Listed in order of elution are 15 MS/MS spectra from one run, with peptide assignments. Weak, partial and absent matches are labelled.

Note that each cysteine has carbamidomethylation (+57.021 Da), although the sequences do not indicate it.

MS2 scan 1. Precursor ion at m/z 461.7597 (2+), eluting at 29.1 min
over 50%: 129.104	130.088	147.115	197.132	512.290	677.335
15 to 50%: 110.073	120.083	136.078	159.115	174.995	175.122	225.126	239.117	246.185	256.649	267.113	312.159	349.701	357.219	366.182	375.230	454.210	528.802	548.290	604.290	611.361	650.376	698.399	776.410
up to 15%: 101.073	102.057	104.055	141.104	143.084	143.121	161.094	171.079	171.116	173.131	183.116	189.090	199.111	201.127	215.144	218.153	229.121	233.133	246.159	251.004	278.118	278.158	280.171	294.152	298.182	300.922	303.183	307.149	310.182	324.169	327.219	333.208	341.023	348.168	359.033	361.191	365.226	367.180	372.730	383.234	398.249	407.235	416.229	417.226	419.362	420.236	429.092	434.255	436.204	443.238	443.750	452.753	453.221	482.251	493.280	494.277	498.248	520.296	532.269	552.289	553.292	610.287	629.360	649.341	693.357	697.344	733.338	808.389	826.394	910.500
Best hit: (-18.01)-ELSVHEVK
Assignment confidence: 75%
Not ruled out: something else, 25%
Matched peaks:
147.115: y1
246.185: y2
375.230: y3
512.290: y4
256.649: y4(2+)
611.361: y5
698.399: y6
349.701: y6(2+)
225.126: b2
312.159: b3
548.290: b5
677.335: b6
776.410: b7
129.104: y1-H2O
130.088: y1-NH3
357.219: y3-H2O
494.277: y4-H2O
294.152: b3-H2O
197.132: a2
520.296: a5
649.341: a6
452.753: precursor-H2O(2+)
324.169: internal SVH
366.182: internal VHE
102.057: imm. E
110.073: imm. H

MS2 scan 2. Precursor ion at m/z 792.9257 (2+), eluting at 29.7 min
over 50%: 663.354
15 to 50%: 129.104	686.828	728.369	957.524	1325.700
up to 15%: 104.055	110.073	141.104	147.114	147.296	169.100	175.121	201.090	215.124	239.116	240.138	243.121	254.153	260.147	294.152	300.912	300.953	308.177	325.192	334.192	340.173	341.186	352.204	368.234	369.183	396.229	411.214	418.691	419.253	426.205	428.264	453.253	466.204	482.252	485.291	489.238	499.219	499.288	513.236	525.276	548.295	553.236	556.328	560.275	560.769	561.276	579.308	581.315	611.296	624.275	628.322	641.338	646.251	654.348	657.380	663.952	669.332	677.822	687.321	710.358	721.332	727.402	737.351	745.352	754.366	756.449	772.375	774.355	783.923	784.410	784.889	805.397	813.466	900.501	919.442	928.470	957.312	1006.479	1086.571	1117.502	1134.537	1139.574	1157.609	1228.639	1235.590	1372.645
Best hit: MKPAAEGSGVTAGGPVR
Assignment confidence: 99%
Chemical formula: C66H113N21O22S
Residues the ladder does not order: G14-V16
Matched peaks:
175.121: y1
428.264: y4
485.291: y5
556.328: y6
657.380: y7
756.449: y8
813.466: y9
900.501: y10
957.524: y11
1086.571: y12
1157.609: y13
579.308: y13(2+)
1228.639: y14
1325.700: y15
663.354: y15(2+)
727.402: y16(2+)
260.147: b2
628.322: b6
772.375: b8
928.470: b10
654.348: y15-H2O(2+)
243.121: b2-NH3
340.173: b3-NH3
411.214: b4-NH3
482.252: b5-NH3
611.296: b6-NH3
754.366: b8-H2O
1139.574: b13-H2O
783.923: precursor-H2O(2+)
784.410: precursor-NH3(2+)
141.104: internal PA-CO
169.100: internal PA
201.090: internal AE
240.138: internal PAA
254.153: internal GPV
368.234: internal KPAA
369.183: internal PAAE
426.205: internal PAAEG
513.236: internal PAAEGS
104.055: imm. M

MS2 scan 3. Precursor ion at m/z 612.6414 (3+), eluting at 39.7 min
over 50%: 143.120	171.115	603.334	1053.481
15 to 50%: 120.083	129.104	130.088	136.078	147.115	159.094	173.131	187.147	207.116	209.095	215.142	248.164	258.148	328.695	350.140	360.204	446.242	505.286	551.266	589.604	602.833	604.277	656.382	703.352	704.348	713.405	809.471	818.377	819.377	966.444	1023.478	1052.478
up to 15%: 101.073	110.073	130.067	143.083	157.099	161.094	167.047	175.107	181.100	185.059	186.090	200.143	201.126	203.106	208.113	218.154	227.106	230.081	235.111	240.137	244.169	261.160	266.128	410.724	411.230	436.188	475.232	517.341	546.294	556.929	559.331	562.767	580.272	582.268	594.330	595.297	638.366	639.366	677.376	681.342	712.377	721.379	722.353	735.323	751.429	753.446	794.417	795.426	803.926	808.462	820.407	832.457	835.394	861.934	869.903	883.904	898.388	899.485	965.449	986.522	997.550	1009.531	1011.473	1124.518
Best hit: NN(+0.98)NIQHQSWGPLGQNK
Assignment confidence: 55%
Not ruled out: N(+0.98)NNIQHQSWGPLGQNK, 35%
The peaks do not settle the modification site.
Matched peaks under the best match:
147.115: y1
261.160: y2
446.242: y4
559.331: y5
656.382: y6
328.695: y6(2+)
713.405: y7
899.485: y8
986.522: y9
803.926: y14(2+)
230.081: b2
129.104: y1-H2O
130.088: y1-NH3
101.073: imm. Q
110.073: imm. H
159.094: imm. W

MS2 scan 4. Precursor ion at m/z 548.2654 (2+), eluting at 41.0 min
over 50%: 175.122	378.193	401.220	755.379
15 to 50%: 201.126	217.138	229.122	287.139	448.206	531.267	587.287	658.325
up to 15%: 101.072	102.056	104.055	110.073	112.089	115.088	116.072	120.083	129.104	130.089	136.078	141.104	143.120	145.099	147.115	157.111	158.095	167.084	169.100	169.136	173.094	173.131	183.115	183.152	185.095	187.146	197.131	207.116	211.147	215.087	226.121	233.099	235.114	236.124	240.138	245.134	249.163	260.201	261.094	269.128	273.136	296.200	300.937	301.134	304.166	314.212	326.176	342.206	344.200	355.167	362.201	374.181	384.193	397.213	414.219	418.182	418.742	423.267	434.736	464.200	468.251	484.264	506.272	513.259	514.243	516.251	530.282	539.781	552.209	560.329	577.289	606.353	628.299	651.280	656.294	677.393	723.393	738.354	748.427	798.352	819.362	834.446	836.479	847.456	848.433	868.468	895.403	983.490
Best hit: TVPFVCGCR
Assignment confidence: 99%
Chemical formula: C46H74N14O13S2
Residues the ladder does not order: T1-V2, C6-C8
Matched peaks:
175.122: y1
552.209: y4
651.280: y5
798.352: y6
895.403: y7
448.206: y7(2+)
201.126: b2
157.111: y1-H2O
158.095: y1-NH3
183.115: b2-H2O
173.131: a2
112.089: imm. R-NH3
120.083: imm. F

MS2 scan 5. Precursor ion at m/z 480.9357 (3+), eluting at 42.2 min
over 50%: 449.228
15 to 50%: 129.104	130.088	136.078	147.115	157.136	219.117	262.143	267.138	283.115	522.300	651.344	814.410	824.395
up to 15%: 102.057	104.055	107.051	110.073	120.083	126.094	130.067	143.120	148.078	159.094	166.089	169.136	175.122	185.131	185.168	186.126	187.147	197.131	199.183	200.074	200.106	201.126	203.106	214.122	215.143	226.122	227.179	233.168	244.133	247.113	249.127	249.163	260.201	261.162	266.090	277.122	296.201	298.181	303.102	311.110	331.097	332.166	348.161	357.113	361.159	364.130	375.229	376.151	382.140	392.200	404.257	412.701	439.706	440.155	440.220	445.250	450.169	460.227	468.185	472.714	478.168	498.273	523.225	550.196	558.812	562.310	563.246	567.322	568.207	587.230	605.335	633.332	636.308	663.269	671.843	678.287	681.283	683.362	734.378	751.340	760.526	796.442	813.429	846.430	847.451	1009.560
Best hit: AIM(+15.99)VNVLGQHVDK isolated at M+1
Assignment confidence: 99%
Chemical formula: C62H106N18O19S
Residues the ladder does not order: A1-I2, N5-V6, G8-Q9, H10-V11
Matched peaks:
147.115: y1
262.143: y2
498.273: y4
683.362: y6
796.442: y7
1009.560: y9
185.131: b2
332.166: b3
129.104: y1-H2O
130.088: y1-NH3
244.133: y2-H2O
157.136: a2
104.055: imm. M
110.073: imm. H

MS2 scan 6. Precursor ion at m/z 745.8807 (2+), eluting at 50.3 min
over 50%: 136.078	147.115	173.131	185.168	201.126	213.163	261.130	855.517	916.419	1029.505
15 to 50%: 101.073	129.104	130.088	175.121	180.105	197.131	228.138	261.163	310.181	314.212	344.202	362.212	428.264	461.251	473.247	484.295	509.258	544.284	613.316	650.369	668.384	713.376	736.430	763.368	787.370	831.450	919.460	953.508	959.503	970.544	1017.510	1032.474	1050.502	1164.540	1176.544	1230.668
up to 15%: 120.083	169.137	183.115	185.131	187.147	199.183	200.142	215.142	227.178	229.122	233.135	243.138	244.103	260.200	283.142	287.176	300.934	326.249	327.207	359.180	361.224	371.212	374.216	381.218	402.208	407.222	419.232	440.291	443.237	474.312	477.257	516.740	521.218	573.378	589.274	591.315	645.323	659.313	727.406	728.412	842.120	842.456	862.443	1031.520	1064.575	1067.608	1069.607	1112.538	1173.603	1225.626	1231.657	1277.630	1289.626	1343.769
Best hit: SILM(+15.99)IEQDAYYK isolated at M+1
Assignment confidence: 99%
Chemical formula: C67H104N14O22S
Residues the ladder does not order: S1-I2
Matched peaks:
147.115: y1
310.181: y2
473.247: y3
544.284: y4
659.313: y5
787.370: y6
916.419: y7
1029.505: y8
1176.544: y9
1289.626: y10
645.323: y10(2+)
201.126: b2
314.212: b3
461.251: b4
1017.510: b9
129.104: y1-H2O
130.088: y1-NH3
1112.538: y9-CH4SO
1225.626: y10-CH4SO
613.316: y10-CH4SO(2+)
183.115: b2-H2O
443.237: b4-H2O
953.508: b9-CH4SO
173.131: a2
713.376: precursor-CH4SO(2+)
374.216: internal ILM(+15.99)
101.073: imm. Q
136.078: imm. Y

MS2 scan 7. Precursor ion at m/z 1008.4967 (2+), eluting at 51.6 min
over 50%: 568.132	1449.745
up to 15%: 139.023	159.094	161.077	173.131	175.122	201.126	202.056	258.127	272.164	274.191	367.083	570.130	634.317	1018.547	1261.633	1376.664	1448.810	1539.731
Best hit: unknown

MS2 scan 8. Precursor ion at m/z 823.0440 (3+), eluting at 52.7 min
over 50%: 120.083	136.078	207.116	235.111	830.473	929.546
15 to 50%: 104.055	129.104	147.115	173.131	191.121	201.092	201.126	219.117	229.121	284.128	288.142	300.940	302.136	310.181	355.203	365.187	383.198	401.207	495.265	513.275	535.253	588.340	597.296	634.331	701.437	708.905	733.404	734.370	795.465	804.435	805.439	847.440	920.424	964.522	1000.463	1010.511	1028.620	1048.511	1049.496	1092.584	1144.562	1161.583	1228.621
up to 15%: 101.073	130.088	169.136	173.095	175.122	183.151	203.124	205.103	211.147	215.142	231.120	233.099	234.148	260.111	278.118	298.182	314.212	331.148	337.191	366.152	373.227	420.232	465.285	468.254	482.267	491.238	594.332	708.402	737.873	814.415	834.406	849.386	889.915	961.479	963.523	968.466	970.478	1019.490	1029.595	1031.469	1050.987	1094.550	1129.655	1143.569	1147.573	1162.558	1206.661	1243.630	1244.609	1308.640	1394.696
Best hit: YAMTGM(+15.99)QMDLFLQADHEGTYK isolated at M+1
Assignment confidence: 90%
Not ruled out: YAMTGMQM(+15.99)DLFLQADHEGTYK isolated at M+1, 10%
The peaks do not settle the modification site.
Chemical formula: C107H160N26O35S3
Residues the ladder does not order: Y1-A2, G5-Q7, M8-L10, F11-Q13, D15-H16, G18-T19
Matched peaks under the best match:
147.115: y1
310.181: y2
468.254: y4
597.296: y5
849.386: y7
920.424: y8
1308.640: y11
834.406: y14(2+)
1000.463: y17(2+)
1050.987: y18(2+)
235.111: b2
366.152: b3
129.104: y1-H2O
130.088: y1-NH3
1143.569: y10-H2O
889.915: y15-NH3(2+)
968.466: y17-CH4SO(2+)
207.116: a2
101.073: imm. Q
104.055: imm. M
120.083: imm. F
136.078: imm. Y

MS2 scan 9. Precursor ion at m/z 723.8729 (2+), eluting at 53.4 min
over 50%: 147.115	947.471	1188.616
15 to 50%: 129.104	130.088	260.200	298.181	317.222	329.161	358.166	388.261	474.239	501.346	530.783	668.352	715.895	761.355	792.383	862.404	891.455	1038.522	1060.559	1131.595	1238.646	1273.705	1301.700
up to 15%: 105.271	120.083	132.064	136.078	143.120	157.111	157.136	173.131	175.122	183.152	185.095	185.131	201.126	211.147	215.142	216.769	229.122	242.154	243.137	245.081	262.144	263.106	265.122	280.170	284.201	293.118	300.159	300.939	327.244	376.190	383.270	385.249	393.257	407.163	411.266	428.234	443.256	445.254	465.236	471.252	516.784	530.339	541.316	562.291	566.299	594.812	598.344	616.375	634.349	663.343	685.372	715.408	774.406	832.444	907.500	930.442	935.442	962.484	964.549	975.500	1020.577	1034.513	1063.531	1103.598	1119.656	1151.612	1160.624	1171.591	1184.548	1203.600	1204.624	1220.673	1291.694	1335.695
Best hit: IEDLITPTDWDK isolated at M+1
Assignment confidence: 99%
Chemical formula: C65H100N14O23
Residues the ladder does not order: I1-E2, P7-W10
Matched peaks:
147.115: y1
262.144: y2
761.355: y6
862.404: y7
975.500: y8
1203.600: y10
243.137: b2
358.166: b3
471.252: b4
129.104: y1-H2O
130.088: y1-NH3
215.142: a2
443.256: a4

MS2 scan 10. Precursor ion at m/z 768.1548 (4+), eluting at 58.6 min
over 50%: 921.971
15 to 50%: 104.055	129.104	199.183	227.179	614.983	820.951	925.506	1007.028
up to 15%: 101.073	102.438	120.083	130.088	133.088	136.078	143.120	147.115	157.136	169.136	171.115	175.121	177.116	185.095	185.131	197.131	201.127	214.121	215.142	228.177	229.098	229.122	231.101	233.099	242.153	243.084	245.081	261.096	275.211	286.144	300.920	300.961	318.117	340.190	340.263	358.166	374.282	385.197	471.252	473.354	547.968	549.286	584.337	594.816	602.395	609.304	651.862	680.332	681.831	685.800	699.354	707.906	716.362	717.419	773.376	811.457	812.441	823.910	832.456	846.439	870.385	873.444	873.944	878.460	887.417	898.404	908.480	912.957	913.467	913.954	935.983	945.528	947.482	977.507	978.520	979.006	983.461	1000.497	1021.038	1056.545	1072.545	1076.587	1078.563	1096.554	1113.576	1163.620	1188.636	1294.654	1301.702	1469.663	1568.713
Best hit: LIIDELNNMGIPVTNHMSMLDDEVVKK isolated at M+1
Assignment confidence: 99%
Chemical formula: C132H222N34O43S3
Residues the ladder does not order: D4-E5, L6-N7
Matched peaks:
147.115: y1
275.211: y2
374.282: y3
473.354: y4
602.395: y5
717.419: y6
832.456: y7
945.528: y8
1076.587: y9
1163.620: y10
1294.654: y11
716.362: y12(2+)
773.376: y13(2+)
823.910: y14(2+)
873.444: y15(2+)
921.971: y16(2+)
614.983: y16(3+)
978.520: y17(2+)
1007.028: y18(2+)
1072.545: y19(2+)
227.179: b2
340.263: b3
584.337: b5
811.457: b7
925.506: b8
1056.545: b9
1113.576: b10
129.104: y1-H2O
130.088: y1-NH3
912.957: y16-H2O(2+)
913.467: y16-NH3(2+)
908.480: b8-NH3
1096.554: b10-NH3
199.183: a2
143.120: internal GI-CO
169.136: internal PV-CO
171.115: internal GI
197.131: internal PV
201.127: internal VT
229.098: internal NN
229.122: internal ID
245.081: internal DE
358.166: internal IDE
471.252: internal IIDE
549.286: internal PVTNH
680.332: internal PVTNHM
104.055: imm. M
873.944: y15(2+)+i

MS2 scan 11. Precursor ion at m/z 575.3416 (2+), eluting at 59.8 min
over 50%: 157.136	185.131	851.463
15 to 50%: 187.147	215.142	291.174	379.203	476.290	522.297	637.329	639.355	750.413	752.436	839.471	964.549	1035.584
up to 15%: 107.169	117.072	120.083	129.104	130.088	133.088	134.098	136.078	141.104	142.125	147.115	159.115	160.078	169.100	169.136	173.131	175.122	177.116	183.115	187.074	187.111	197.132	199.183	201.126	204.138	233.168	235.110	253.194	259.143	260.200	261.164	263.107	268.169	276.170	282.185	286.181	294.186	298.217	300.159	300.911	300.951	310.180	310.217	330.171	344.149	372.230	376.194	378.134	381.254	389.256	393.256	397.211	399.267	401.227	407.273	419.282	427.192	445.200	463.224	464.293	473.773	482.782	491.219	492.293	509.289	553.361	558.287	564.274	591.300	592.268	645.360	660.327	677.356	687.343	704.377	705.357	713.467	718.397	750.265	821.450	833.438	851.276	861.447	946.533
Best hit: LAITIDDFIK isolated at M+1
Assignment confidence: 99%
Chemical formula: C54H89N11O16
Residues the ladder does not order: none
Matched peaks:
147.115: y1
260.200: y2
407.273: y3
522.297: y4
637.329: y5
750.413: y6
851.463: y7
964.549: y8
482.782: y8(2+)
1035.584: y9
185.131: b2
298.217: b3
399.267: b4
129.104: y1-H2O
130.088: y1-NH3
946.533: y8-H2O
473.773: y8-H2O(2+)
509.289: y9-H2O(2+)
381.254: b4-H2O
157.136: a2
187.147: internal IT-CO
197.132: internal IT-H2O
215.142: internal IT
233.168: internal FI-CO
235.110: internal DF-CO
261.164: internal FI
263.107: internal DF
268.169: internal AIT-H2O
286.181: internal AIT
330.171: internal TID
344.149: internal IDD
376.194: internal DFI
378.134: internal DDF
445.200: internal TIDD
491.219: internal IDDF
120.083: imm. F

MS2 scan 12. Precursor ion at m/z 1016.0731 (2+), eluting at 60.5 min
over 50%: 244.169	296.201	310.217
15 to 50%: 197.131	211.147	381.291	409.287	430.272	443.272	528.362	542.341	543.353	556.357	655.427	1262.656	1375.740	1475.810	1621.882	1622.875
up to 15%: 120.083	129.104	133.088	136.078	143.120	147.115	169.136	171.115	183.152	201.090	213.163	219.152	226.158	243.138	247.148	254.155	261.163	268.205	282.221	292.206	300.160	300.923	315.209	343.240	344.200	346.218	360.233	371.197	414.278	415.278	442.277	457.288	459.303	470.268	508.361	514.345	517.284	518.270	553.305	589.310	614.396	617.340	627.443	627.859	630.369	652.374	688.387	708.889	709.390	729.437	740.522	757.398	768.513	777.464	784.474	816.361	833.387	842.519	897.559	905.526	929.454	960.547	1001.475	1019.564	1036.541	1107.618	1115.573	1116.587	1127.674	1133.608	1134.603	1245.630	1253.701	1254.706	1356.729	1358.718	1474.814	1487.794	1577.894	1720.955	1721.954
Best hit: LPVVFVIENNQYAISVPK isolated at M+1
Assignment confidence: 90%
Chemical formula: C96H152N22O26
Residues the ladder does not order: L1-P2
Matched peaks:
147.115: y1
244.169: y2
343.240: y3
430.272: y4
543.353: y5
614.396: y6
777.464: y7
905.526: y8
1019.564: y9
1133.608: y10
1262.656: y11
1375.740: y12
1474.814: y13
1621.882: y14
1720.955: y15
211.147: b2
310.217: b3
409.287: b4
556.357: b5
655.427: b6
768.513: b7
897.559: b8
1253.701: b11
129.104: y1-H2O
226.158: y2-H2O
1116.587: y10-NH3
1245.630: y11-NH3
1358.718: y12-NH3
292.206: b3-H2O
183.152: a2
282.221: a3
381.291: a4
528.362: a5
740.522: a7
169.136: internal PV-CO
197.131: internal PV
213.163: internal VI
219.152: internal VF-CO
243.138: internal IE
247.148: internal VF
296.201: internal PVV
346.218: internal VVF
360.233: internal FVI
443.272: internal PVVF
459.303: internal VFVI
542.341: internal PVVFV
120.083: imm. F
136.078: imm. Y
1134.603: y10+i
1254.706: b11+i
1475.810: y13+i
1622.875: y14+i
1721.954: y15+i

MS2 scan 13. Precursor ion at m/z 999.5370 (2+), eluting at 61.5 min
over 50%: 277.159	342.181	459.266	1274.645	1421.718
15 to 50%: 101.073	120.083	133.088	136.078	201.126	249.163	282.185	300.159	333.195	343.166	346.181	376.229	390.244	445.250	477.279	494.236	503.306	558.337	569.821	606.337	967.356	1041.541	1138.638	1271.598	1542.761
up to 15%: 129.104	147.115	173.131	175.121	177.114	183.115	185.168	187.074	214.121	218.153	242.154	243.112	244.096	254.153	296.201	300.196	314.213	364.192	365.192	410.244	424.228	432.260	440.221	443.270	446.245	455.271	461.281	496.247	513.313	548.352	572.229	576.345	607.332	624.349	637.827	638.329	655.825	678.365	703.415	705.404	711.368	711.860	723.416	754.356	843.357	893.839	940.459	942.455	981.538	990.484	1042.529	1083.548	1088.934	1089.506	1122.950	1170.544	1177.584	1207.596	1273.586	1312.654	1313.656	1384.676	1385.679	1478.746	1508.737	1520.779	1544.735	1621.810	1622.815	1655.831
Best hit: LYVTVFPEDTESIAVWK isolated at M+1
Assignment confidence: 99%
Chemical formula: C95H141N19O28
Residues the ladder does not order: L1-Y2, E8-E11, S12-I13
Matched peaks:
147.115: y1
333.195: y2
432.260: y3
503.306: y4
703.415: y6
1177.584: y10
1274.645: y11
637.827: y11(2+)
1421.718: y12
711.368: y12(2+)
1520.779: y13
1621.810: y14
277.159: b2
376.229: b3
477.279: b4
576.345: b5
723.416: b6
129.104: y1-H2O
459.266: b4-H2O
558.337: b5-H2O
705.404: b6-H2O
249.163: a2
548.352: a5
173.131: internal VT-CO
183.115: internal VT-H2O
201.126: internal VT
282.185: internal VTV-H2O
300.196: internal VTV
346.181: internal YVT-H2O
364.192: internal YVT
445.250: internal TVFP
572.229: internal PEDTE
120.083: imm. F
136.078: imm. Y
638.329: y11(2+)+i
1622.815: y14+i

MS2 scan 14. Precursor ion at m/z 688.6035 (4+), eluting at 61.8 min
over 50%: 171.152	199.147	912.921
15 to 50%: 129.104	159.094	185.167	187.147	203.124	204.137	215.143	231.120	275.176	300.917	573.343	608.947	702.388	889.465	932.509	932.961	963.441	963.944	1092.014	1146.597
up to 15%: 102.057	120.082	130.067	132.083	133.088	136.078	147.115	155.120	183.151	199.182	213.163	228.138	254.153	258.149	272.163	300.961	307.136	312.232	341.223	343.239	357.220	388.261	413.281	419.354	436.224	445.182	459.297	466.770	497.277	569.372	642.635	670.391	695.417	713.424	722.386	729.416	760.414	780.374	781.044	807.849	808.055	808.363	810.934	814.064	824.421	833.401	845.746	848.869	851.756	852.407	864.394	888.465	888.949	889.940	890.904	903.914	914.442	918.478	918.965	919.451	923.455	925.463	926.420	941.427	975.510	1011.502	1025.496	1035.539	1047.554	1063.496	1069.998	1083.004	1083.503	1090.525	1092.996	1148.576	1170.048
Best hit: VVITGVGSITPLGNTAEESWENALAGK, carrying a calcium ion in place of two protons (+37.947 Da) at an undetermined site
Assignment confidence: 90%
Matched peaks:
147.115: y1
204.137: y2
275.176: y3
388.261: y4
459.297: y5
573.343: y6
702.388: y7
888.465: y8
975.510: y9
807.849: y15(2+)
864.394: y16(2+)
912.921: y17(2+)
963.441: y18(2+)
1063.496: y20(2+)
1092.014: y21(2+)
1170.048: y23(2+)
199.147: b2
312.232: b3
413.281: b4
569.372: b6
713.424: b8
129.104: y1-H2O
258.149: y3-NH3
436.224: y8-NH3(2+)
903.914: y17-H2O(2+)
1083.004: y21-H2O(2+)
1083.503: y21-NH3(2+)
695.417: b8-H2O
171.152: a2
185.167: internal VI-CO
187.147: internal IT-CO
213.163: internal VI
215.143: internal IT
254.153: internal ITG-H2O
272.163: internal ITG
357.220: internal VGSI
102.057: imm. E
159.094: imm. W
963.944: y18(2+)+i

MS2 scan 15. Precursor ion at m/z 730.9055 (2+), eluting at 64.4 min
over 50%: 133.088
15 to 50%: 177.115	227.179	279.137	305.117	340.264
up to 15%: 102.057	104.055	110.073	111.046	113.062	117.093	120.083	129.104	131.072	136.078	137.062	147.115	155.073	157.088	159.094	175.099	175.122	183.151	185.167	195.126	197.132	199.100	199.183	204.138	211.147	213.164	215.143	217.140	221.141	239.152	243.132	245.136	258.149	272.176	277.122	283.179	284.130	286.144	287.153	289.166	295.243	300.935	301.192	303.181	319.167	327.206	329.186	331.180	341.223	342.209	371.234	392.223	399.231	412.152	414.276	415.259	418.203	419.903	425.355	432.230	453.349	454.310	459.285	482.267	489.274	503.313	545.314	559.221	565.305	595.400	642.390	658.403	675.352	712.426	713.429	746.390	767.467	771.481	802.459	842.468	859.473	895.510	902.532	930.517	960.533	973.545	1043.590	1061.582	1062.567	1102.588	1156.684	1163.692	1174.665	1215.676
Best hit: GIDLTQVTGTGKGGR isolated at M+1
Assignment confidence: 35%
Not ruled out: something else, 65%
Matched peaks:
175.122: y1
289.166: y3
960.533: y10
1061.582: y11
1174.665: y12
286.144: b3
399.231: b4
1043.590: y11-H2O
482.267: b5-H2O
258.149: a3
371.234: a4

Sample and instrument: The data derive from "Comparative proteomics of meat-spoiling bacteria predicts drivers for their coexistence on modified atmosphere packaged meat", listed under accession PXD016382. Sample details: material: bacterial cells; medium: meat simulation medium; time: exponential growth phase. The proteins were cleaved with trypsin. Mass spectrometer: Q Exactive HF-X. Fragmentation method: HCD.